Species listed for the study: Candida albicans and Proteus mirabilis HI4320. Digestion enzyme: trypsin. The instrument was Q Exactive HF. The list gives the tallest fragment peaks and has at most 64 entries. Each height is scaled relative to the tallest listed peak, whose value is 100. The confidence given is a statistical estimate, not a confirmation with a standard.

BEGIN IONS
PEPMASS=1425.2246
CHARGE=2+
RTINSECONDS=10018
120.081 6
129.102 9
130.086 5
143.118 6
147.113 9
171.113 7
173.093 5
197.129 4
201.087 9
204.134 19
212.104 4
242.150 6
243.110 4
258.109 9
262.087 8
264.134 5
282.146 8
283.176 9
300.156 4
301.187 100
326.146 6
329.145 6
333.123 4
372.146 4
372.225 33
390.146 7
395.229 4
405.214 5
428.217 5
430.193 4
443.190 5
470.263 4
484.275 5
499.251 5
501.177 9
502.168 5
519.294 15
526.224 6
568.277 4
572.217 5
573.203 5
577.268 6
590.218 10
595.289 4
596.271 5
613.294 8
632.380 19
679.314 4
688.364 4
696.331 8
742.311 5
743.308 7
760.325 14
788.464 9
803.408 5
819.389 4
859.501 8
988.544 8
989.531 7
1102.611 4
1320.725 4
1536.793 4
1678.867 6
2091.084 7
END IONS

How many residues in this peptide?
A total of 29 residues.

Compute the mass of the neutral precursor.
Taking the proton mass 1.00728 off the m/z and then multiplying by 2 gives 2848.435 Da.

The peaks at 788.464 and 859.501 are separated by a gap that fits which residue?
The gap is 71.037, which matches alanine (A), residue mass 71.037.

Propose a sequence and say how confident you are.
#1 AVAEGANM[Oxidation]PTTIAATDAFIEAGVLFAPGK - 0.99

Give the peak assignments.
301.187 → y3
372.225 → y4
632.380 → y6
204.134 → y2
519.294 → y5
760.325 → b8
129.102 → y1-H2O
201.087 → AE internal
788.464 → y8
147.113 → y1
283.176 → y3-H2O
258.109 → AEG internal
282.146 → VAE-H2O internal
613.294 → b7
262.087 → NM[Oxidation] internal
988.544 → y10
859.501 → y9
696.331 → b8-CH4SO
390.146 → GANM[Oxidation] internal
743.308 → b8-NH3
171.113 → b2
329.145 → AEGA internal
242.150 → b3
143.118 → a2
120.081 → imm(F)
499.251 → b6
173.093 → AT internal
596.271 → b7-NH3
428.217 → b5
130.086 → y1-NH3
484.275 → PTTIA internal
742.311 → b8-H2O
300.156 → VAE internal
243.110 → GAN internal
333.123 → ANM[Oxidation] internal
595.289 → b7-H2O

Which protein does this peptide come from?
Glutamate dehydrogenase (gdhA, B4F018, Proteus mirabilis), residues 341 to 369.

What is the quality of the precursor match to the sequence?
By calculation the m/z is 1425.2231, which means an error of +1.0 ppm.